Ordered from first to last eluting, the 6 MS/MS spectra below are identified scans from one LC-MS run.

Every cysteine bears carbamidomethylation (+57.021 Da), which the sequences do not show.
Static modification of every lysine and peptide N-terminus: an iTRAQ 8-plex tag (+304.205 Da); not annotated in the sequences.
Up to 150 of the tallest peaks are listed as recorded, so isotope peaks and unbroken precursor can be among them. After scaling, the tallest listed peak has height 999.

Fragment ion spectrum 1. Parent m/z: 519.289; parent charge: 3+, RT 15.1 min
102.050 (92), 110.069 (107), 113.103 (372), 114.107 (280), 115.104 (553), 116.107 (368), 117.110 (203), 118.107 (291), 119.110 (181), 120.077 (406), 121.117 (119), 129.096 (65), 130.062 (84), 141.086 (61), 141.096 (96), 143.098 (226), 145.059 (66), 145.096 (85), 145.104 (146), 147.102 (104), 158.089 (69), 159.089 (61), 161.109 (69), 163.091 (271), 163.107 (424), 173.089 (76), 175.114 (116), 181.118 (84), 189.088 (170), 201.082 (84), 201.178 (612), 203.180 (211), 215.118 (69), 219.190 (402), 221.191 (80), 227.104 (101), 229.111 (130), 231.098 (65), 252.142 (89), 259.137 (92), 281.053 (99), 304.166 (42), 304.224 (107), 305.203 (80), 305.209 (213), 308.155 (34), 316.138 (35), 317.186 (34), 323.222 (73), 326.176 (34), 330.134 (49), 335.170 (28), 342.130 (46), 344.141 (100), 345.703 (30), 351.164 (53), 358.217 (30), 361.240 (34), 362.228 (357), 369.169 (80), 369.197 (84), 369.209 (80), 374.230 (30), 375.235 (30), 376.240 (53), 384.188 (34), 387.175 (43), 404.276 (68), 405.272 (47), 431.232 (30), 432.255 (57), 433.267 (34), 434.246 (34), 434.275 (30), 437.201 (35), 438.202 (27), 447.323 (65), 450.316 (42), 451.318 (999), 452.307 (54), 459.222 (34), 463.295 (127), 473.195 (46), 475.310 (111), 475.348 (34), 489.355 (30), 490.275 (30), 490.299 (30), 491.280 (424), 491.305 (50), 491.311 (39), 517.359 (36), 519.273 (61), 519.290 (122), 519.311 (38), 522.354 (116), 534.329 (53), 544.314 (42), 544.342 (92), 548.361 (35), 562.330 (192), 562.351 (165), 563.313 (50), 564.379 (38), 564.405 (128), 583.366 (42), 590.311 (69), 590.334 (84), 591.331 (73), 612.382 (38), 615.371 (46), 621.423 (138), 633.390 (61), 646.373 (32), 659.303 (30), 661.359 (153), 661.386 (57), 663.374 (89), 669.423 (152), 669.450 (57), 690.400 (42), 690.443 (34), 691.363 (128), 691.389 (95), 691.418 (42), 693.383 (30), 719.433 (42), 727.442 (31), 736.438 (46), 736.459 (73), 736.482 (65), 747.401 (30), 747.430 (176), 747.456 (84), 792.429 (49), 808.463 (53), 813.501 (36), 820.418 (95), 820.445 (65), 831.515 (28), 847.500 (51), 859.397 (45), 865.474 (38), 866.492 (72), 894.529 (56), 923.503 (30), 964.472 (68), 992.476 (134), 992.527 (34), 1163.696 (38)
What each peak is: 113.103 = reporter | 114.107 = reporter | 115.104 = reporter | 116.107 = reporter | 117.110 = reporter | 118.107 = reporter | 119.110 = reporter | 121.117 = reporter | 158.089 = y1-NH3 | 259.137 = y2-NH3 | 362.228 = b1 | 432.255 = y4 | 447.323 = a2 | 475.310 = b2 | 544.342 = b3-H2O | 562.351 = b3 | 590.334 = y6 | 615.371 = b4-H2O | 633.390 = b4 | 661.359 = y7 | 690.400 = b5 | 719.433 = a6 | 747.430 = b6
Ranked matches:
1. GISAGGFAASGVTR via the M+1 peak - strong

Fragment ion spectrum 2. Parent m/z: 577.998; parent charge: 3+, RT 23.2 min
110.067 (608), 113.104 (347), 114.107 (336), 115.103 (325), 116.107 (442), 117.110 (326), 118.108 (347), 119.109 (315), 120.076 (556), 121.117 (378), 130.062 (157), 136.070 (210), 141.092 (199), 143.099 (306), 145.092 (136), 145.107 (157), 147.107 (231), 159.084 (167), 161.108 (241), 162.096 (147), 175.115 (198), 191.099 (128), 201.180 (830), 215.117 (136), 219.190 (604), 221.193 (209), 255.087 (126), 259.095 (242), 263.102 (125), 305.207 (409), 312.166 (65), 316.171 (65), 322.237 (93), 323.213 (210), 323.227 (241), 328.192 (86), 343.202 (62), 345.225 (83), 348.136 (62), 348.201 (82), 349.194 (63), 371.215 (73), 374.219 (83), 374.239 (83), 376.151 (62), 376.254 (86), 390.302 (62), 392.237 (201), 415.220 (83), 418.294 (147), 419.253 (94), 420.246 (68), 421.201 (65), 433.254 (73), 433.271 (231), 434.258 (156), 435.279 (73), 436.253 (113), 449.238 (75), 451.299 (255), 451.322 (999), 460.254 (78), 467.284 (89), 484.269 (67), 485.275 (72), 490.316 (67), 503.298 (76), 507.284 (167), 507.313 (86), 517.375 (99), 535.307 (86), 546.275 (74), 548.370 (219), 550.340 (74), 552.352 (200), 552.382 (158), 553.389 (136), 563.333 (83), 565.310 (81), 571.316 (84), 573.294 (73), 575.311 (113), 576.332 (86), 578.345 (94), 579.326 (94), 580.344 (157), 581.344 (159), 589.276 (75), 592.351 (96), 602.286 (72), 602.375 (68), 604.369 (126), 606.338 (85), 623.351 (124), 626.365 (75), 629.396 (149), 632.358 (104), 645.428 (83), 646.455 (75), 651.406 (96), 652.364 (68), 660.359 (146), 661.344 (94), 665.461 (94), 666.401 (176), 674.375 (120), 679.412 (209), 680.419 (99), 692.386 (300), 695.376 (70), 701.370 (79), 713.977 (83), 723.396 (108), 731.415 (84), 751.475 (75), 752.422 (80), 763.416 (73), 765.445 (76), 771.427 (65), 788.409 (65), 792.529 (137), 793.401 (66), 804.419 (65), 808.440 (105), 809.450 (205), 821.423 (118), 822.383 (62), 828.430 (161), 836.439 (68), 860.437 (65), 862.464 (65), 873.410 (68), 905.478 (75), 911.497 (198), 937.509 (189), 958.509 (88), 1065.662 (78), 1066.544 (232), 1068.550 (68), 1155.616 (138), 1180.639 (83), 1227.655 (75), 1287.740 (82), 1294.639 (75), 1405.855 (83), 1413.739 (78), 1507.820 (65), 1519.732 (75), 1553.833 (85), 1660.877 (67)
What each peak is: 113.104 = reporter | 114.107 = reporter | 115.103 = reporter | 116.107 = reporter | 117.110 = reporter | 118.108 = reporter | 119.109 = reporter | 121.117 = reporter | 433.271 = b1 | 451.322 = y1 | 552.352 = a2 | 576.332 = y7^2+ | 580.344 = b2 | 581.344 = b2 isotope | 665.461 = y3 | 679.412 = b3 | 680.419 = b3 isotope | 937.509 = b5 | 1066.544 = b6
Ranked matches:
1. QFVEEELTK via the M+1 peak - very strong

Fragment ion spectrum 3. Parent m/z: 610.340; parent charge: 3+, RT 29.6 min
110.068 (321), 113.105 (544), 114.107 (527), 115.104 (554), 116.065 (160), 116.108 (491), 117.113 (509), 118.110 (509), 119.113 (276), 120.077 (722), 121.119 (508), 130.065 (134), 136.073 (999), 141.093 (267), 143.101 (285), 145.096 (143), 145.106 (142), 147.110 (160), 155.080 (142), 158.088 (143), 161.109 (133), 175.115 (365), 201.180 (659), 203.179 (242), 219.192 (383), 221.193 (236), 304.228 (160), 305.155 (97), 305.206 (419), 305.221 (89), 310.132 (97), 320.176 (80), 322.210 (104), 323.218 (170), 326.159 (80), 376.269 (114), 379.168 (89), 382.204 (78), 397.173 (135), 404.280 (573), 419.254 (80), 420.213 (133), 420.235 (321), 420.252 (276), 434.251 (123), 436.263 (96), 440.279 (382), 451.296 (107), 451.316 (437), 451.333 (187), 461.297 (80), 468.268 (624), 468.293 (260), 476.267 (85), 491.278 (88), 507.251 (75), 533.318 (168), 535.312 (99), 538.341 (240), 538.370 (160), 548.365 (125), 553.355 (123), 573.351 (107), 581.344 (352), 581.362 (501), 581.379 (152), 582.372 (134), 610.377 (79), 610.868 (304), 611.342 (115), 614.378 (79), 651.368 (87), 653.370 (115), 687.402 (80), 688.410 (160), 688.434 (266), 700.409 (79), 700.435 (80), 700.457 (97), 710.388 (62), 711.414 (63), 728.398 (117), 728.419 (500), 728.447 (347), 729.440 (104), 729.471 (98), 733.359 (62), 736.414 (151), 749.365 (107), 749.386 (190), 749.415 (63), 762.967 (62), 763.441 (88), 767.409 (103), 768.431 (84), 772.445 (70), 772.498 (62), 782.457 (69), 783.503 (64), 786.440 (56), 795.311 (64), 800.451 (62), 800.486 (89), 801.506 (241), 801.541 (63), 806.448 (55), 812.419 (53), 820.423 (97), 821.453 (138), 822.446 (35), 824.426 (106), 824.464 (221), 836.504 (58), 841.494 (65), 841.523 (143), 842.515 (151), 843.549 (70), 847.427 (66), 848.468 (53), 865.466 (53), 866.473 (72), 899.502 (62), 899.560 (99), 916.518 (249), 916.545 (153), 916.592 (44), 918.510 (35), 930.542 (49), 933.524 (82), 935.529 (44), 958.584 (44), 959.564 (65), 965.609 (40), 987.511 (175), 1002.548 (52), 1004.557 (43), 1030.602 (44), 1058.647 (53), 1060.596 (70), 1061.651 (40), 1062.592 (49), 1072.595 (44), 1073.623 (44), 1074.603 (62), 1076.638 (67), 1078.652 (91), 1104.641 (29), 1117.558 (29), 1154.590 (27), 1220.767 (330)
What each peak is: 113.105 = reporter | 114.107 = reporter | 115.104 = reporter | 116.108 = reporter | 117.113 = reporter | 118.110 = reporter | 119.113 = reporter | 121.119 = reporter | 136.073 = Y immonium | 440.279 = a1 | 451.316 = y1 | 468.268 = b1 | 538.341 = y2 | 553.355 = a2 | 581.362 = b2 | 653.370 = y3 | 700.435 = a3 | 710.388 = y4 | 728.419 = b3 | 749.415 = y5-H2O | 767.409 = y5 | 824.426 = y6 | 841.523 = b4 | 987.511 = y7 | 1004.557 = b5
Ranked matches:
1. YIFIYGGGDSK via the M+1 peak - very strong

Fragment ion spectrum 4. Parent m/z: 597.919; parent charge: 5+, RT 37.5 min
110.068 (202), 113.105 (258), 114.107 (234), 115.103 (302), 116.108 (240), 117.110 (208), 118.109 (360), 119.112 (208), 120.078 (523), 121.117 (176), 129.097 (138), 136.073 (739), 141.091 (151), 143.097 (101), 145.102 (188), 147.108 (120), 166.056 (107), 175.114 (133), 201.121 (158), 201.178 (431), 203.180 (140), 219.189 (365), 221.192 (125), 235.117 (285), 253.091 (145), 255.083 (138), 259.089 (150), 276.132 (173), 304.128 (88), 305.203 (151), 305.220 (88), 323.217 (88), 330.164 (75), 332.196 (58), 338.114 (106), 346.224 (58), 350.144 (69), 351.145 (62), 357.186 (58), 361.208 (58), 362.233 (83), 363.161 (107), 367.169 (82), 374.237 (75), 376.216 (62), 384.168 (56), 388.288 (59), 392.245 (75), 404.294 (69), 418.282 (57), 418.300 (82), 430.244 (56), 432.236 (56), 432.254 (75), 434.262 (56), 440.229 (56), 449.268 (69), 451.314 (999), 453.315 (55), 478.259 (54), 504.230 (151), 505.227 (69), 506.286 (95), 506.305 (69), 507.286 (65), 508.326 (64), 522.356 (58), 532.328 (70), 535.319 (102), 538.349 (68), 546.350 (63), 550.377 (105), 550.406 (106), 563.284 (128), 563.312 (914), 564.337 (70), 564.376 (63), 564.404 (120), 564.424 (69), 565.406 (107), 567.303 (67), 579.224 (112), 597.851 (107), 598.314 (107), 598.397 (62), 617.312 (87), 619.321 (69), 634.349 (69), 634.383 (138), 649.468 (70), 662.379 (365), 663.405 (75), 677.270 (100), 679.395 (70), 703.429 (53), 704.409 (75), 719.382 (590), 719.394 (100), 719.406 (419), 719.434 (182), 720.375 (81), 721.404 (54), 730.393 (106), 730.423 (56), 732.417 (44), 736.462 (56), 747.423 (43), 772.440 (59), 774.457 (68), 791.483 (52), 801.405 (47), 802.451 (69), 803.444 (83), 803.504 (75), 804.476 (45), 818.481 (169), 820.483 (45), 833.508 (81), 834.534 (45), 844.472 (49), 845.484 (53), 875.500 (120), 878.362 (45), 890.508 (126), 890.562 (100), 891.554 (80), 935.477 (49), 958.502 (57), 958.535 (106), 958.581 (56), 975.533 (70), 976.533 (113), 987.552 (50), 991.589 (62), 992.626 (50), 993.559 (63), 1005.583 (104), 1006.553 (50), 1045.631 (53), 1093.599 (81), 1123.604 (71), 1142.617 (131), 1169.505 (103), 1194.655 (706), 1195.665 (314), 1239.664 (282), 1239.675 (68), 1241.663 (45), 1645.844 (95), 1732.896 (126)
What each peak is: 113.105 = reporter | 114.107 = reporter | 115.103 = reporter | 116.108 = reporter | 117.110 = reporter | 118.109 = reporter | 119.112 = reporter | 121.117 = reporter | 136.073 = Y immonium | 392.245 = b1 | 449.268 = b2 | 451.314 = y1 | 506.286 = b3 | 507.286 = b3 isotope | 535.319 = a4 | 563.312 = b4 | 564.404 = y2 | 565.406 = y2 isotope | 634.383 = a5 | 662.379 = b5 | 719.394 = b6 | 719.434 = y4-NH3 | 736.462 = y4 | 818.481 = b7 | 833.508 = y5 | 875.500 = b8 | 890.508 = y6 | 958.535 = b9-H2O | 976.533 = b9 | 987.552 = y7-H2O | 1142.617 = y8 | 1239.664 = y9 | 1645.844 = y13 | 1732.896 = y14
Ranked matches:
1. SGGGVGVGTYLSGFAMPHDGPGDLK via the M+1 peak - very strong

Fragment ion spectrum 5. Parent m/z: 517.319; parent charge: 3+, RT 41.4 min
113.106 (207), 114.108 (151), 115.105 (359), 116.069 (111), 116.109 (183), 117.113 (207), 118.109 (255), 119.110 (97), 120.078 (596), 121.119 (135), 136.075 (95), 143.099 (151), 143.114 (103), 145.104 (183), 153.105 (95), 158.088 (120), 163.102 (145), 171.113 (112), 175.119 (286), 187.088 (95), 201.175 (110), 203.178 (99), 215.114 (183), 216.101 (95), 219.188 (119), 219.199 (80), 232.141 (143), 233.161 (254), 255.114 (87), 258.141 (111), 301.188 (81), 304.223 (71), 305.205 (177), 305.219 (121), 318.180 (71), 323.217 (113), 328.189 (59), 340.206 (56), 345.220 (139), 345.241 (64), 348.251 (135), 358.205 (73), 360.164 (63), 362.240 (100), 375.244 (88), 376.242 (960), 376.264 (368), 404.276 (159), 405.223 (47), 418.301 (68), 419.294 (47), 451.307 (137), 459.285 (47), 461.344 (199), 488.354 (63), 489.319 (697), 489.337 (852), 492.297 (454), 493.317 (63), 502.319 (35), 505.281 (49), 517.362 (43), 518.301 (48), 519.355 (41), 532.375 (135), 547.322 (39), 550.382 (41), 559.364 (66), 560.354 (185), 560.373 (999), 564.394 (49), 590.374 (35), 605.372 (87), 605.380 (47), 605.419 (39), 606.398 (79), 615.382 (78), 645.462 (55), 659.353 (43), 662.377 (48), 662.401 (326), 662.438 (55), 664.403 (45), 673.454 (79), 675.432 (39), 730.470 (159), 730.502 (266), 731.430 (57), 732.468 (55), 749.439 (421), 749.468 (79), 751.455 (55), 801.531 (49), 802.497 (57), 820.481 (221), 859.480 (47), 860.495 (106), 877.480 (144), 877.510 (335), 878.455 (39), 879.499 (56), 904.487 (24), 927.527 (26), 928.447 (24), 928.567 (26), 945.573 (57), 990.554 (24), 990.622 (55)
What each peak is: 113.106 = reporter | 114.108 = reporter | 115.105 = reporter | 116.109 = reporter | 117.113 = reporter | 118.109 = reporter | 119.110 = reporter | 121.119 = reporter | 175.119 = y1 | 215.114 = y2-NH3 | 216.101 = GAS internal | 232.141 = y2 | 318.180 = GIF internal | 345.220 = y3 | 348.251 = a1 | 461.344 = a2 | 489.337 = b2 | 492.297 = y4 | 532.375 = a3 | 560.373 = b3 | 605.380 = y5 | 645.462 = a4 | 662.401 = y6 | 673.454 = b4 | 730.470 = b5 | 731.430 = y7-H2O | 749.439 = y7 | 801.531 = b6 | 820.481 = y8 | 859.480 = y9-H2O | 877.480 = y9 | 945.573 = b8 | 990.554 = y10
Ranked matches:
1. ALALGASGIFIGR - very strong

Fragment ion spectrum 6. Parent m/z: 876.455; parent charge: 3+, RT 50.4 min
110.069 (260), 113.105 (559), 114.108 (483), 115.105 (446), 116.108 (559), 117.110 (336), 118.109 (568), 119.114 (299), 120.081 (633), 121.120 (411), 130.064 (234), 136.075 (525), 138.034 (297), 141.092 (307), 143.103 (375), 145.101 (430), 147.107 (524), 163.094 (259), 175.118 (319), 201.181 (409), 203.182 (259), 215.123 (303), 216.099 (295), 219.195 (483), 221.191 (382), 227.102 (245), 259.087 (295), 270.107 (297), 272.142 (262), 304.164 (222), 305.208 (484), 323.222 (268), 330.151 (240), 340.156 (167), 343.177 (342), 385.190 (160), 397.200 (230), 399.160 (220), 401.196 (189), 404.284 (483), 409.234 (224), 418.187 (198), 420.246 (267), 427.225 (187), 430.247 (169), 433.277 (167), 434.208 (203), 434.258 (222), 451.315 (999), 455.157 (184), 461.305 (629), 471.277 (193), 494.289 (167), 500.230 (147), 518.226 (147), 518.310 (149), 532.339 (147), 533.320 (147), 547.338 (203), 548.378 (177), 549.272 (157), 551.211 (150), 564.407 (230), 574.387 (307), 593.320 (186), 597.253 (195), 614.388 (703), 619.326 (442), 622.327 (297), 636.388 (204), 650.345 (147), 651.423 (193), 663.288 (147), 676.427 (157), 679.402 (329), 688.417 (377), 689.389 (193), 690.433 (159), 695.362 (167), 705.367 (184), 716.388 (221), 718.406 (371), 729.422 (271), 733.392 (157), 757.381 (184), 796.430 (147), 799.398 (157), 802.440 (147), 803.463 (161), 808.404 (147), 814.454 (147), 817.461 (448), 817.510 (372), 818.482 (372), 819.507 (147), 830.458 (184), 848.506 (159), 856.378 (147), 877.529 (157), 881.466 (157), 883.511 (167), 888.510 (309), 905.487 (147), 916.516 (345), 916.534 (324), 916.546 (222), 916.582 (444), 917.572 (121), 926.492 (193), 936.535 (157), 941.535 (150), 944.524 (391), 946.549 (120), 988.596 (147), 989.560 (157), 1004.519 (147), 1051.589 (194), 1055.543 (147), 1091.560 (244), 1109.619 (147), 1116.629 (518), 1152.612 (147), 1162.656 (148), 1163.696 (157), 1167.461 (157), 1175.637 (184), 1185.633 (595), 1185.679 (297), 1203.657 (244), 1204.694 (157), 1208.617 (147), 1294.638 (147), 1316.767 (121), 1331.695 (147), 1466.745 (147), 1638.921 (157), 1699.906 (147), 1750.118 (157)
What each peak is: 113.105 = reporter | 114.108 = reporter | 115.105 = reporter | 116.108 = reporter | 117.110 = reporter | 118.109 = reporter | 119.114 = reporter | 121.120 = reporter | 136.075 = Y immonium | 404.284 = b1 | 434.208 = AFNT internal | 451.315 = y1 | 461.305 = b2 | 574.387 = b3 | 614.388 = y2 | 688.417 = b4 | 729.422 = y3 | 817.461 = b5 | 830.458 = y4 | 916.546 = b6 | 926.492 = y5-H2O | 1091.560 = y6 | 1116.629 = b8 | 1185.633 = b9-H2O | 1203.657 = b9
Ranked matches:
1. VGINEVAESMMAFNTN(deam)YK - very strong

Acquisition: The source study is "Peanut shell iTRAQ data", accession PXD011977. Biological source: Arachis hypogaea. Experimental condition: run type: fraction series; material: shell; extract: high-pH reversed-phase peptide fraction; itraq channels: mixed treatment conditions. Enzyme: trypsin. Data acquired on TripleTOF 5600.